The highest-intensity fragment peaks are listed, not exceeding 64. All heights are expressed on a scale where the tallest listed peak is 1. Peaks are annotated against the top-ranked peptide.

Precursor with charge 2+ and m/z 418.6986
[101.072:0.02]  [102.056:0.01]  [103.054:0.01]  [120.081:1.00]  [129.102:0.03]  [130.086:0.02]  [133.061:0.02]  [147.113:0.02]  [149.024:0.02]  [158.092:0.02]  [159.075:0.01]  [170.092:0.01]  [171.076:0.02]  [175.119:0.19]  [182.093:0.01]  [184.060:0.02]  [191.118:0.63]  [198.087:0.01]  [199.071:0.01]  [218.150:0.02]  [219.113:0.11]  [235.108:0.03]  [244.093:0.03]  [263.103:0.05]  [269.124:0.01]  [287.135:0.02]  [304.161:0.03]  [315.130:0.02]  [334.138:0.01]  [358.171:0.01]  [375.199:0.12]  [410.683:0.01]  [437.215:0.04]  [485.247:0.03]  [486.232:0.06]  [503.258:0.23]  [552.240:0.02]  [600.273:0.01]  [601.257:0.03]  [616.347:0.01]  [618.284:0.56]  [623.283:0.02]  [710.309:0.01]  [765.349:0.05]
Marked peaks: [(175.119, "y1 +R"), (304.161, "y2 +E"), (375.199, "y3 +A"), (503.258, "y4 +Q"), (618.284, "y5 +D"), (765.349, "y6 +F"), (219.113, "b2 +AF"), (334.138, "b3 +D"), (158.092, "y1-NH3"), (287.135, "y2-NH3"), (358.171, "y3-NH3"), (485.247, "y4-H2O"), (486.232, "y4-NH3"), (600.273, "y5-H2O"), (601.257, "y5-NH3"), (191.118, "a2"), (235.108, "FD-CO internal"), (244.093, "DQ internal"), (263.103, "FD internal"), (315.130, "DQA internal"), (101.072, "immonium Q"), (102.056, "immonium E"), (120.081, "immonium F")]
Proposed peptides: {"AFDQAER": "secure"}
Calculated mass: 835.3824 Da; Explained intensity: 90%; Bond coverage: 6 of 6; Species: Bacillus subtilis

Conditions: Species: Bacillus subtilis subsp. subtilis str. 168. Conditions of this sample: strain: 168. Protease for the digest: trypsin. Acquisition was done on Q Exactive.